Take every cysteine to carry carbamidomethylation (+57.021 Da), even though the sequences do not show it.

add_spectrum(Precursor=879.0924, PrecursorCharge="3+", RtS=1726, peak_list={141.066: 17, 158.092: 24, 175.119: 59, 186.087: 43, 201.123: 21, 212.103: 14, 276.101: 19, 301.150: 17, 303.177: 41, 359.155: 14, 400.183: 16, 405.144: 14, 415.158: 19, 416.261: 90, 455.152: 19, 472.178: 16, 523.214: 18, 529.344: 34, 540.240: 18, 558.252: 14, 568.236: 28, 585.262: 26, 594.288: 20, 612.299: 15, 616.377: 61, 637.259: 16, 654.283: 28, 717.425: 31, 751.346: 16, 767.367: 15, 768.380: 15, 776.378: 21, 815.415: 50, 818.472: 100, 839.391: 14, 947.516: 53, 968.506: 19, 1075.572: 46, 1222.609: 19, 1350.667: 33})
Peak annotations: no assignments
Possible sequences: unidentified
Observed mass: 2634.255 Da

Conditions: Conditions of this sample: material: biological traces on historical clothing; extract: SDS-PAGE single band, trypsin digest. The digest was prepared with trypsin. Instrument for these spectra: Orbitrap Astral.